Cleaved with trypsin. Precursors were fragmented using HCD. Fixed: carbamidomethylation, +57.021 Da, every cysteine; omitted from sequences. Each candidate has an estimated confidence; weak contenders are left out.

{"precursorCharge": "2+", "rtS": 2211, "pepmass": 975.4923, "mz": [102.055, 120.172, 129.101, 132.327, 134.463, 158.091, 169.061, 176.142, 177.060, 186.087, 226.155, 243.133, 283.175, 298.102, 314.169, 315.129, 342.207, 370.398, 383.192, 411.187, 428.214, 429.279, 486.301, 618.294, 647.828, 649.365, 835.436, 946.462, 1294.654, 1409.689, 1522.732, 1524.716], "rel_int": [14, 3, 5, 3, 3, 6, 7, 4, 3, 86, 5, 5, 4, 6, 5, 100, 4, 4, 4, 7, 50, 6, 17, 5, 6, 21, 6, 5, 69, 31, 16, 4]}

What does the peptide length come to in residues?
17 residues in total.

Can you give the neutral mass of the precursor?
The m/z less the proton mass (1.00728), all multiplied by 2, is 1948.970 Da.

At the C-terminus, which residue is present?
Lysine (K)

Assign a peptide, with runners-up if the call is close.
#1 NAELIDPSFQWYGPKGK (99%)

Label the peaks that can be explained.
E immonium 102.055, y1-H2O 129.101, a2 158.091, b2-NH3 169.061, b2 186.087, PK internal 226.155, EL internal 243.133, GPK internal 283.175, b3-NH3 298.102, AEL internal 314.169, b3 315.129, b4-NH3 411.187, b4 428.214, y4 429.279, y5 486.301, y11^2 647.828, y6 649.365, y7 835.436, y11 1294.654, y12 1409.689

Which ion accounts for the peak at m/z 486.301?
That's y5 at m/z 486.301, in other words the last 5 residues (GPKGK), charge 1+.